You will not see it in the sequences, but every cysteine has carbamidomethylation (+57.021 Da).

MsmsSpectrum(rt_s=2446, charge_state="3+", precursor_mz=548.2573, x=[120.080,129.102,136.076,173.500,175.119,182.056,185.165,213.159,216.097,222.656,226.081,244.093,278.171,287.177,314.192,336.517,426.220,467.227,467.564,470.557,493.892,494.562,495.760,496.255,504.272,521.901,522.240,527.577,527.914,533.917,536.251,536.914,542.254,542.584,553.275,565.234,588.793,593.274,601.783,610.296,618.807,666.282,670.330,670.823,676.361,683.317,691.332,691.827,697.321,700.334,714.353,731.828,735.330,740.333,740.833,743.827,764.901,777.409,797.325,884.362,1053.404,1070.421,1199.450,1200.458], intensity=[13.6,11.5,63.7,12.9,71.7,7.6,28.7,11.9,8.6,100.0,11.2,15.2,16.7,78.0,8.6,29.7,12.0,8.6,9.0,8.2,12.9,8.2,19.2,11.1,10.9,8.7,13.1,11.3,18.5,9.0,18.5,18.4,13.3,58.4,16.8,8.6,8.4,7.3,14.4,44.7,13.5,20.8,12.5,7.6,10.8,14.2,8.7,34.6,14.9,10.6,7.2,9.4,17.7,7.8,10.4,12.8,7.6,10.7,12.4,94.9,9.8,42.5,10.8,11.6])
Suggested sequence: [+27.9949]-TNYNDRYDEIRR [0.65]; T[+27.9949]NYNDRYDEIRR [0.15]; anything else [0.20]
From protein: Large ribosomal subunit protein eL8 (Rpl7a, P12970); Neutral mass: 1641.750 Da
Fragment assignments, taking the likeliest candidate: {"imm Y": 136.076, "y1": 175.119, "a2": 216.097, "y3++": 222.656, "b2-H2O": 226.081, "b2": 244.093, "y4-H2O++": 278.171, "y4++": 287.177, "y2-NH3": 314.192, "y6++": 426.220, "y10+++": 467.227, "y10+++ 13C": 467.564, "y7-NH3++": 495.760, "y7++": 504.272, "parent-H2O+++": 542.254, "parent-NH3+++": 542.584, "y8-NH3++": 553.275, "y9-NH3++": 610.296, "y9++": 618.807, "y10-H2O++": 691.332, "y10-NH3++": 691.827, "y10++": 700.334, "b8": 1070.421, "b9": 1199.450, "b9 13C": 1200.458}

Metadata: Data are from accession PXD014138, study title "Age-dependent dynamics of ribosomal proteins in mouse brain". The sample material stems from Mus musculus. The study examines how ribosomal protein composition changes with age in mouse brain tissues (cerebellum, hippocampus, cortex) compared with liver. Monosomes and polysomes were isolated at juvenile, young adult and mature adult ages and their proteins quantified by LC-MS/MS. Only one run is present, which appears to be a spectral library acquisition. The sample: strain: CD-1 IGS. Proteins were cut into peptides with trypsin. Instrument | Orbitrap Fusion.